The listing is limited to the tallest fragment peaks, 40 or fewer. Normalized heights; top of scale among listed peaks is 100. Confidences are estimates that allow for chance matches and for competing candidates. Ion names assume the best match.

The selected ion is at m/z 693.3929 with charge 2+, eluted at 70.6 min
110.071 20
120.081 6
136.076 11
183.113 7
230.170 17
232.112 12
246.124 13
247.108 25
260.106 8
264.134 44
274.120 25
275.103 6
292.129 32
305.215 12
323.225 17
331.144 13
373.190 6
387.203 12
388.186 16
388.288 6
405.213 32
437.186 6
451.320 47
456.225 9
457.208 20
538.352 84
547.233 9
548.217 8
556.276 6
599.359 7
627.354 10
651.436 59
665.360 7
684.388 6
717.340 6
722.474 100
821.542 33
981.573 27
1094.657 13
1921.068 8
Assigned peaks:
m/z 451.32: y1 +K(tmtpro)
m/z 538.35: y2 +S
m/z 651.44: y3 +L
m/z 722.47: y4 +A
m/z 821.54: y5 +V
m/z 981.57: y6 +C(cam)
m/z 1094.66: y7 +L
m/z 292.13: b2 +QY
m/z 405.21: b3 +L
m/z 274.12: b2-H2O
m/z 275.10: b2-NH3
m/z 387.20: b3-H2O
m/z 388.19: b3-NH3
m/z 547.23: b4-H2O
m/z 548.22: b4-NH3
m/z 717.34: b6-H2O
m/z 264.13: a2
m/z 684.39: p-H2O^2
m/z 232.11: int. C(cam)V-CO
m/z 260.11: int. C(cam)V
m/z 331.14: int. C(cam)VA
m/z 373.19: int. LC(cam)V
m/z 437.19: int. YLC(cam)
m/z 136.08: immonium Y
m/z 305.22: tag ion
Ranking:
* QYLC(cam)VALSK(tmtpro) - almost certain, 99%
Modified residues: carbamidomethylation on C4 and a TMTpro tag on K9; Molecular formula: C56[13C]7H105N13[15N]2O17S; Calculated monoisotopic mass: 1384.7709 Da; Cleavages seen: 7 of 8; Neutral mass: 1384.771 Da

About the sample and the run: The biological material was derived from Rattus norvegicus. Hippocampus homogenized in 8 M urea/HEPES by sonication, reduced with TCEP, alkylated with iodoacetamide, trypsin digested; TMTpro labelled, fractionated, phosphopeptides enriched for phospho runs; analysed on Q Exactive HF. The enzyme used for digestion was trypsin. Spectrometer: Q Exactive HF.